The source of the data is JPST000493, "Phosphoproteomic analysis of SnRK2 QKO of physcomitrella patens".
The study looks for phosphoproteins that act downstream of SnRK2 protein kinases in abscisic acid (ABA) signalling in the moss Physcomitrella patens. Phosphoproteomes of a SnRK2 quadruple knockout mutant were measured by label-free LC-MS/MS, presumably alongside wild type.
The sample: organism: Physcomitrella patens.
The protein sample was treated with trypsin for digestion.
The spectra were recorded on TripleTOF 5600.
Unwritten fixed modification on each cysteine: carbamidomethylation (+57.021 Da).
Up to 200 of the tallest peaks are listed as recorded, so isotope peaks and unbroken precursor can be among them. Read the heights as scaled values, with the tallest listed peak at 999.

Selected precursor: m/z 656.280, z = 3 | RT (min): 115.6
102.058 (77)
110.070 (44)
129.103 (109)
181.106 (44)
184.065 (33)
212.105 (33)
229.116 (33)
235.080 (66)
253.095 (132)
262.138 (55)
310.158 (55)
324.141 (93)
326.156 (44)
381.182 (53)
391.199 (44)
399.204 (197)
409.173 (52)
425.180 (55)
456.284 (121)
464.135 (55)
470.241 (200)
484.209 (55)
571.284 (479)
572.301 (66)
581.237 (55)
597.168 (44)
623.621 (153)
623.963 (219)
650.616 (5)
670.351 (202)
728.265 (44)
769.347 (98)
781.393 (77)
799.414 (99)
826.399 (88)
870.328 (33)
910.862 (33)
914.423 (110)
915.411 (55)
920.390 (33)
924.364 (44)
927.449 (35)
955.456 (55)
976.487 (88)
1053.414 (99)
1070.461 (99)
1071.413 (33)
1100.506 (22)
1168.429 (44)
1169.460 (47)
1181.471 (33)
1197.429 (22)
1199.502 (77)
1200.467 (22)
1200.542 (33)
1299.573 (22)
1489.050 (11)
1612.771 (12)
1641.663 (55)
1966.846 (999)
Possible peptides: {"KVDLES[+79.9663]DGEDEVTAHDK": "99%"}
Modified residues: phosphorylation on S6
Theoretical neutral mass: 1965.8205 Da
Matched intensity: 50%
Interpreted peaks: 262.138 (y2), 399.204 (y3), 470.241 (y4), 571.284 (y5), 670.351 (y6), 914.423 (y8), 1100.506 (y10), 870.328 (y15^2), 456.284 (b4), 924.364 (b8), 1053.414 (b9), 1168.429 (b10), 910.862 (b16^2), 129.103 (y1-18), 381.182 (y3-18), 781.393 (y7-18), 391.199 (y7-18^2), 1641.663 (y15-98), 425.180 (b7-18^2), 826.399 (b8-98), 955.456 (b9-98), 1070.461 (b10-98), 1199.502 (b11-98), 623.621 (parent-98^3), 650.616 (parent-17^3), 229.116 (int. DL), 253.095 (int. HD), 110.070 (imm(H))